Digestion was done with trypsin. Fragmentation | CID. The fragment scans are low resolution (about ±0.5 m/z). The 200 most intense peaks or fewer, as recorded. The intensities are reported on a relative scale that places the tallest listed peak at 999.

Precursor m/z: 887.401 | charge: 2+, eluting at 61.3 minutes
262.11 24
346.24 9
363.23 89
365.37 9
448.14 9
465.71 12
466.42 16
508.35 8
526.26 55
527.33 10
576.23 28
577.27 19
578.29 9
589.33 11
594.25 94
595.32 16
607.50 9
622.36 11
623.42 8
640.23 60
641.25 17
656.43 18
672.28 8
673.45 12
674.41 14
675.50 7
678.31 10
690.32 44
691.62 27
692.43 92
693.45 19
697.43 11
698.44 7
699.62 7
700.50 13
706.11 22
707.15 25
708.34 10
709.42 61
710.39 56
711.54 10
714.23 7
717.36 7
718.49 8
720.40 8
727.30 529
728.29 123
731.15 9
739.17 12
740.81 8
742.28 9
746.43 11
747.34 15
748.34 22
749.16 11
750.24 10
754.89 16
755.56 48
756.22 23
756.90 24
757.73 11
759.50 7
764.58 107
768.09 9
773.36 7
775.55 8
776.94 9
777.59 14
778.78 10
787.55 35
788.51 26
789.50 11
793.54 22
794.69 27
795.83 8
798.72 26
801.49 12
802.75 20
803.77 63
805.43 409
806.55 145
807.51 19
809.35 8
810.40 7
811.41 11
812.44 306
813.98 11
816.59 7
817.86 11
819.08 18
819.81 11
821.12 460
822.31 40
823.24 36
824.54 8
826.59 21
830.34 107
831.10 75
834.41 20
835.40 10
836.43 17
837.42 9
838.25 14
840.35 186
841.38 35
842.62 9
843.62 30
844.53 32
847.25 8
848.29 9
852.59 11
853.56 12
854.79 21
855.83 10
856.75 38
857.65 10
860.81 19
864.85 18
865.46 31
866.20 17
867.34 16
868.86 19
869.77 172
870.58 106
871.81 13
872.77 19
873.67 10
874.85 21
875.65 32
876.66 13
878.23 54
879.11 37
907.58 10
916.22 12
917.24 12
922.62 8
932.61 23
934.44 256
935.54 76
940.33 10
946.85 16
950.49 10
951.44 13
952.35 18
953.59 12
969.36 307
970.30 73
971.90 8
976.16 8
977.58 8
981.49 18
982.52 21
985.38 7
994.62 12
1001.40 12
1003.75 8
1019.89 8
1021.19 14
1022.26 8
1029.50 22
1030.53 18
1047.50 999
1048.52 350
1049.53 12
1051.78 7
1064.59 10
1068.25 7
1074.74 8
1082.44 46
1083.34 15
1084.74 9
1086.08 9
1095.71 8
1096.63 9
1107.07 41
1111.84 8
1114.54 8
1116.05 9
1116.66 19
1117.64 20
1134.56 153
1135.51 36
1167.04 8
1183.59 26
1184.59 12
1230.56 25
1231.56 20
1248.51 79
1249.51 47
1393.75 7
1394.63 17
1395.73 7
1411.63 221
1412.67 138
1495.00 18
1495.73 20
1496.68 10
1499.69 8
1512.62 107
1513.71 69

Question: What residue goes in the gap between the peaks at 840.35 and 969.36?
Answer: The gap comes to 129.01. The residue that fits is glutamate (E), residue mass 129.04.

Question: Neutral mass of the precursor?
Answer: It comes to 1772.787 Da, via (m/z − 1.00728) × 2.

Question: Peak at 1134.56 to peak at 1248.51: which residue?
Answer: The gap comes to 113.95. The residue that fits is asparagine (N), residue mass 114.04.

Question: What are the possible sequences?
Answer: DPDHNLIEISNYTQD
ID confidence: confident
Other contenders: none in contention

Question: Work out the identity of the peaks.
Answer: y2 at 262.11 | y3 at 363.23 | y4 at 526.26 | y4 M+1 at 527.33 | y5 at 640.23 | y5 M+1 at 641.25 | b6 at 692.43 | b6 M+1 at 693.45 | y6 at 727.30 | y6 M+1 at 728.29 | b7 at 805.43 | b7 M+1 at 806.55 | b14^2+ or y14-18^2+ at 821.12 | y14^2+ at 830.34 | y7 at 840.35 | y7 M+1 at 841.38 | b8 at 934.44 | b8 M+1 at 935.54 | y8 at 969.36 | y8 M+1 at 970.30 | b9-18 at 1029.50 | b9 at 1047.50 | b9 M+1 at 1048.52 | y9 at 1082.44 | y9 M+1 at 1083.34 | b10 at 1134.56 | b10 M+1 at 1135.51 | b11-18 at 1230.56 | b11 at 1248.51 | b11 M+1 at 1249.51 | b12 at 1411.63 | b12 M+1 at 1412.67 | b13-17 at 1495.73 | b13-17 M+1 at 1496.68 | b13 at 1512.62 | b13 M+1 at 1513.71